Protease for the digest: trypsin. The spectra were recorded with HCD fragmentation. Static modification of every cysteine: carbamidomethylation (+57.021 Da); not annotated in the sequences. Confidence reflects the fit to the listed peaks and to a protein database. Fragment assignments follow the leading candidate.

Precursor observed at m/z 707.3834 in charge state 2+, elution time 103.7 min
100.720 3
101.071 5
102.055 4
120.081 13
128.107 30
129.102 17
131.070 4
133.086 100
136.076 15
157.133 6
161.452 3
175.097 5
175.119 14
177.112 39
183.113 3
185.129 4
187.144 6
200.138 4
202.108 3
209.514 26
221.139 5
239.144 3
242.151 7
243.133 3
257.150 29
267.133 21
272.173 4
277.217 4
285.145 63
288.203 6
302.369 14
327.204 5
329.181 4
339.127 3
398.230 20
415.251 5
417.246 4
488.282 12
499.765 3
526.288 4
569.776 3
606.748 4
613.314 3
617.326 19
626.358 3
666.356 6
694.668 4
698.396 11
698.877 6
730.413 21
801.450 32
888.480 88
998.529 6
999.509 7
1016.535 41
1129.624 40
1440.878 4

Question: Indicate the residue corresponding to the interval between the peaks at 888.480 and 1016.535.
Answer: Gap 128.055: glutamine (Q), residue mass 128.059.

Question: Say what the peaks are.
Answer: 175.119 is y1 +R, 288.203 is y2 +I, 417.246 is y3 +E, 488.282 is y4 +A, 617.326 is y5 +E, 730.413 is y6 +L, 801.450 is y7 +A, 888.480 is y8 +S, 1016.535 is y9 +Q, 1129.624 is y10 +L, 285.145 is b2 +[Acetyl]-LE, 398.230 is b3 +L, 526.288 is b4 +Q, 613.314 is b5 +S, 998.529 is y9-H2O, 999.509 is y9-NH3, 499.765 is y9-H2O++, 267.133 is b2-H2O, 128.107 is a1, 257.150 is a2, 698.877 is prec-NH3++, 157.133 is internal AL-CO, 185.129 is internal AL, 242.151 is internal LQ, 243.133 is internal EL, 329.181 is internal LQS, 101.071 is imm. Q, 102.055 is imm. E

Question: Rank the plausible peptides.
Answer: [Acetyl]-LELQSALEAEIR (99%)

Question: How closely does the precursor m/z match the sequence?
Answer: Theoretical m/z = 707.3828, thus error = +0.8 ppm.

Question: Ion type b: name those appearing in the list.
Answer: b2, b3, b4 and b5.

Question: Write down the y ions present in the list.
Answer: y1, y2, y3, y4, y5, y6, y7, y8, y9 and y10.